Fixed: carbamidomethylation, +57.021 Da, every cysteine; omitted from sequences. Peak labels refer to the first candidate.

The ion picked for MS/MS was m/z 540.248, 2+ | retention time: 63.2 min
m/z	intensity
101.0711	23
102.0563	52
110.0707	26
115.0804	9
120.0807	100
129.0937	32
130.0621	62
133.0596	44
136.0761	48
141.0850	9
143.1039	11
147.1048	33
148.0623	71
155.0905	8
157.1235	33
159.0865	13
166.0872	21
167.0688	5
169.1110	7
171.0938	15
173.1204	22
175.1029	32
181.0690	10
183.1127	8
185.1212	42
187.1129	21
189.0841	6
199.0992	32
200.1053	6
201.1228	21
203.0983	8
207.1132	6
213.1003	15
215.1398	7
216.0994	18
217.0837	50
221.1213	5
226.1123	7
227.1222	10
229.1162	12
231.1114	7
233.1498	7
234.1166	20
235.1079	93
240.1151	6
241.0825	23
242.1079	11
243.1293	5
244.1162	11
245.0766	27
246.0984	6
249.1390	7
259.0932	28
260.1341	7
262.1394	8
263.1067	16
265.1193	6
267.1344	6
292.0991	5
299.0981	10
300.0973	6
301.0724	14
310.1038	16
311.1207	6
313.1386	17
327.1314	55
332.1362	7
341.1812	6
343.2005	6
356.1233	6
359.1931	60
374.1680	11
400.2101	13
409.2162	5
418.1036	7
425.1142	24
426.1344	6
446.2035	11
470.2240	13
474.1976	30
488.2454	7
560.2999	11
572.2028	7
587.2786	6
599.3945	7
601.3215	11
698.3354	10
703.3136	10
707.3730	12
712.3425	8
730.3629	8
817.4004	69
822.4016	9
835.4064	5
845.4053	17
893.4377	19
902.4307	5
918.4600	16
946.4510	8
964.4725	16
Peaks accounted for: 262.1394 = y2; 359.1931 = y3; 601.3215 = y5; 730.3629 = y6; 817.4004 = y7; 964.4725 = y8; 263.1067 = b2; 341.1812 = y3-H2O; 470.2240 = y4-H2O; 712.3425 = y6-H2O; 946.4510 = y8-H2O; 235.1079 = a2; 102.0563 = Imm-E; 120.0807 = Imm-F
Rank 1: DFSELEPDK 0.99
Theoretical neutral mass: 1078.4819 Da | Backbone bonds with an ion: 6 of 8 | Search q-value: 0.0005 | Precursor neutral mass: 1078.481 Da

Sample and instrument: The sample comes from Homo sapiens. The sample: material: saliva. The enzyme used for digestion was trypsin. Measurements were performed with Q Exactive as the instrument.